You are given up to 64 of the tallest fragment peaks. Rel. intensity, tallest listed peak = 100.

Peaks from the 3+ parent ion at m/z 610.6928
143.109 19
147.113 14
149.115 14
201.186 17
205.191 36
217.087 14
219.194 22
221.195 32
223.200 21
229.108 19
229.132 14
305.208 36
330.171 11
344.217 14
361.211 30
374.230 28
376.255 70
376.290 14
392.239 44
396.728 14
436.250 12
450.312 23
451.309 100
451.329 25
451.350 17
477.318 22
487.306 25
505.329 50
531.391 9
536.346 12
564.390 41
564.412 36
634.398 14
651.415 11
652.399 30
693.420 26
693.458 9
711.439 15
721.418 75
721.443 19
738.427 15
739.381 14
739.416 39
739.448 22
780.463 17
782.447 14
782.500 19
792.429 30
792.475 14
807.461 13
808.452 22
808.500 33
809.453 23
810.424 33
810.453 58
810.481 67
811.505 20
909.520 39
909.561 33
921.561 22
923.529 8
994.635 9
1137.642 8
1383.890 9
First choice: (+304.21)-SIFSAVLDELK(+304.21) (99%)
PTMs: an iTRAQ 8-plex tag on the N-terminus and an iTRAQ 8-plex tag on K11
Bond coverage: 9 of 10
From protein: carbamoyl-phosphate synthase (ammonia) (CPS1, A0ABI7Z2X9)
Taxon: Felis catus
Neutral mass: 1829.057 Da
Annotation: 451.309 [y1], 564.412 [y2], 693.458 [y3], 921.561 [y5], 392.239 [b1], 505.329 [b2], 652.399 [b3], 739.416 [b4], 810.453 [b5], 909.520 [b6], 1137.642 [b8], 634.398 [b3-H2O], 721.418 [b4-H2O]

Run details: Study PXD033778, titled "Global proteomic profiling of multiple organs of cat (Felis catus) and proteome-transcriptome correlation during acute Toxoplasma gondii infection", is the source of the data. In terms of species, the sample is from Felis catus. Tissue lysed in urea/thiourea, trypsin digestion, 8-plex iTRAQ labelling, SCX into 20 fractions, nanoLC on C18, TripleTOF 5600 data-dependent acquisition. Experimental condition: time: 7 days post-infection. Protease for the digest: trypsin. Recorded on TripleTOF 5600.